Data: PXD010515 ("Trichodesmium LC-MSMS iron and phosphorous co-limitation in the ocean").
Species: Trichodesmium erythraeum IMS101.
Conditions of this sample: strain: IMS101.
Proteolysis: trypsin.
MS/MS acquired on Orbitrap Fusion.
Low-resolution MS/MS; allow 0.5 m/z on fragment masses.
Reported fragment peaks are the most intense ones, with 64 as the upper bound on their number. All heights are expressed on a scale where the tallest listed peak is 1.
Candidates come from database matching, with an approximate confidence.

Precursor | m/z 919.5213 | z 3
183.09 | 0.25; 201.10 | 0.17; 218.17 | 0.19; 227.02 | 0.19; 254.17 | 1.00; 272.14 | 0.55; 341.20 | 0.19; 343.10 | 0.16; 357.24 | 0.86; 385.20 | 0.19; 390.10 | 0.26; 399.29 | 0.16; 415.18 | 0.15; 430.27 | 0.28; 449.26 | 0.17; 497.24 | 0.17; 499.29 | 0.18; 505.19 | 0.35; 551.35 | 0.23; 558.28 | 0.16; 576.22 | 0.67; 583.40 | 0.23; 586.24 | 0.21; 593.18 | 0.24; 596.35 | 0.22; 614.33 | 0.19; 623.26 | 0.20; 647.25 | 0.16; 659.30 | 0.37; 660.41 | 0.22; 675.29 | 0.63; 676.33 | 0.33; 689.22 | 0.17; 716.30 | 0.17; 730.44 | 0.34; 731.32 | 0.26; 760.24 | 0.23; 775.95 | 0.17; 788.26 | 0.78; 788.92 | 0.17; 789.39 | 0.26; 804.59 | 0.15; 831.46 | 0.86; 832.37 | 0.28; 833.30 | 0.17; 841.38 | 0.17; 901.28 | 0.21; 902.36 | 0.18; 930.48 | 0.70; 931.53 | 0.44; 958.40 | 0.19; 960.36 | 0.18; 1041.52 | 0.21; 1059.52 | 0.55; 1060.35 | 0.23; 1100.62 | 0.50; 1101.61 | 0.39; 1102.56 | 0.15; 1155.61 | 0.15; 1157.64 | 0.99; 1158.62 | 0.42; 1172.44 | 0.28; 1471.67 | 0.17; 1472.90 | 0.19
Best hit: LSAIPEYDAVIIGSGIGGLVTATQLVAK (confidence 0.99)
Modifications: none
Calculated mass: 2755.5371 Da
Precursor error: +1.8 ppm
Matched intensity: 53%
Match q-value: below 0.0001
Order taken from the database: L1-S2, P5-A9, G13-I16, G18-L19, L25-V26, A27-K28
Peak identities: 218.17 is y2, 430.27 is y4, 558.28 is y5, 659.30 is y6, 730.44 is y7, 831.46 is y8, 930.48 is y9, 1100.62 is y11, 1157.64 is y12, 1471.67 is y16, 201.10 is b2, 272.14 is b3, 385.20 is b4, 960.36 is b9, 1059.52 is b10, 1172.44 is b11, 183.09 is b2-H2O, 254.17 is b3-H2O, 1041.52 is b10-H2O, 357.24 is a4, 832.37 is y8 isotope, 931.53 is y9 isotope, 1060.35 is b10 isotope, 1101.61 is y11 isotope, 1158.62 is y12 isotope